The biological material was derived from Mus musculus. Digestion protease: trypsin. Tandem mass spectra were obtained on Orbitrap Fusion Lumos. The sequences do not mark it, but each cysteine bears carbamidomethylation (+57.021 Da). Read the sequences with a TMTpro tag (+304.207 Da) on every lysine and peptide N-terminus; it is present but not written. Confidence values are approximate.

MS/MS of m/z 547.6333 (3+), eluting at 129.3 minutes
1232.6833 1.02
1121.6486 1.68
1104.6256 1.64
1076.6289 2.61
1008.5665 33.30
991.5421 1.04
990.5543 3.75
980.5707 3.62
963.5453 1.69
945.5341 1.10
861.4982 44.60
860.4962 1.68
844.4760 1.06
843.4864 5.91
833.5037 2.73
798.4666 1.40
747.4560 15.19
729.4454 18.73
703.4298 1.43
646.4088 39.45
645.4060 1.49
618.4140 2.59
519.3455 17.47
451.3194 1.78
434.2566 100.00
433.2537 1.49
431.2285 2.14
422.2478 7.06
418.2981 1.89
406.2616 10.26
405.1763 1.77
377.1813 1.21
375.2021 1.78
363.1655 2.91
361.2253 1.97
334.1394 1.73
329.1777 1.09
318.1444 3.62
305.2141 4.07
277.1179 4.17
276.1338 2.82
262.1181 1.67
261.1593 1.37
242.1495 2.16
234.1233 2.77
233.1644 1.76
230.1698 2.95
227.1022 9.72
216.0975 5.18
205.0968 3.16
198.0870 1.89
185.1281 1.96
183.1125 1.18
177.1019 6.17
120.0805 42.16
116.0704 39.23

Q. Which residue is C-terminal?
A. That is proline (P).

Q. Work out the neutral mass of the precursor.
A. M = (m/z − 1.00728) × 3 = 1639.878 Da.

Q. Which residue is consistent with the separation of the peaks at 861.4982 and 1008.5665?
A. Subtraction gives 147.0683, which matches the residue mass of phenylalanine (F) (147.0684).

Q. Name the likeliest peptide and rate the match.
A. EIVTNFLAGFEP
How sure: near certain, 99%

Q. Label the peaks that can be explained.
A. y1 (116.0704), b1 (434.2566), b3 (646.4088), b4 (747.4560), b5 (861.4982), b6 (1008.5665), b7 (1121.6486), y2-H2O (227.1022), b4-H2O (729.4454), b5-H2O (843.4864), b5-NH3 (844.4760), b6-H2O (990.5543), b6-NH3 (991.5421), b7-NH3 (1104.6256), b9-NH3 (1232.6833), a1 (406.2616), a2 (519.3455), a3 (618.4140), a5 (833.5037), a6 (980.5707), int GF-CO (177.1019), int LA (185.1281), int TN-H2O (198.0870), int GF (205.0968), int TN (216.0975), int FL-CO (233.1644), int NF-CO (234.1233), int LAG (242.1495), int FL (261.1593), int NF (262.1181), int AGF (276.1338), int FE (277.1179), int GFE (334.1394), int TNF (363.1655), int NFL (375.2021), int AGFE (405.1763), imm(F) (120.0805), tag ion (305.2141)

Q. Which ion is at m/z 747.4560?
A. For m/z 747.4560, the assignment is b4: the first 4 residues (EIVT), charge 1+.

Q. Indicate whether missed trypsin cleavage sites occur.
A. Missed cleavages: none.

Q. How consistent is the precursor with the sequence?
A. theoretical_mz=547.6333; error=-0.1 ppm.